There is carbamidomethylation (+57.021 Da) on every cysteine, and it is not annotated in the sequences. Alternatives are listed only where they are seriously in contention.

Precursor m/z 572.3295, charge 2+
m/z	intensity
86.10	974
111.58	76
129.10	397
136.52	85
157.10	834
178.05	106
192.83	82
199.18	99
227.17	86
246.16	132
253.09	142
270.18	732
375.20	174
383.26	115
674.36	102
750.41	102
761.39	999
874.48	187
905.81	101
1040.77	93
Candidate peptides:
1) (carb)-LLLSWLEAR [0.90]
PTMs: carbamylation on the N-terminus; Explained intensity: 86%; Species: Nematostella vectensis; Precursor neutral mass: 1142.644 Da
Ion assignments:
246.16: y2
375.20: y3
674.36: y5
761.39: y6
874.48: y7
157.10: b1
270.18: b2
383.26: b3
129.10: a1
199.18: int. LL-CO
227.17: int. LL
86.10: Imm-L/I

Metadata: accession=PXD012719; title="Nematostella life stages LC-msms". The sample was obtained from Nematostella vectensis. The protein sample was treated with trypsin for digestion. The spectra were recorded on Q Exactive. The peak lists were processed by MaxQuant, which moves fragments of known charge to their 1+ m/z.